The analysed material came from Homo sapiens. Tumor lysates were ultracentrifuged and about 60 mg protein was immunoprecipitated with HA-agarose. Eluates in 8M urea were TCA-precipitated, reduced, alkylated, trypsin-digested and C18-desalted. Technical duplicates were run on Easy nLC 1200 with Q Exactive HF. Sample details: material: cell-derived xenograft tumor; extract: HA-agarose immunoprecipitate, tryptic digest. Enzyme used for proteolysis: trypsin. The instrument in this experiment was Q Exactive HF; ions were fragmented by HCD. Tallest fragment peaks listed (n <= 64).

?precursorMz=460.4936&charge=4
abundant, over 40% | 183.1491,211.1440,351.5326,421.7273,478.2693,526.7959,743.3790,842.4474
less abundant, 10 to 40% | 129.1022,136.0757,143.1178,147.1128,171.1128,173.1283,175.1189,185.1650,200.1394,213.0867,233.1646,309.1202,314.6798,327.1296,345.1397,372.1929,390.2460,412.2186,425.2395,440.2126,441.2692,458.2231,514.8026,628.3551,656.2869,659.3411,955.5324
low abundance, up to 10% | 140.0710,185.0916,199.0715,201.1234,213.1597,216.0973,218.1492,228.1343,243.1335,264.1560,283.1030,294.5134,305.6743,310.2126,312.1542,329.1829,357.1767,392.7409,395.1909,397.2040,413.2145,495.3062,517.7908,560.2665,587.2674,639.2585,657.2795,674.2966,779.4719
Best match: no confident match
Measured neutral mass: 1837.945 Da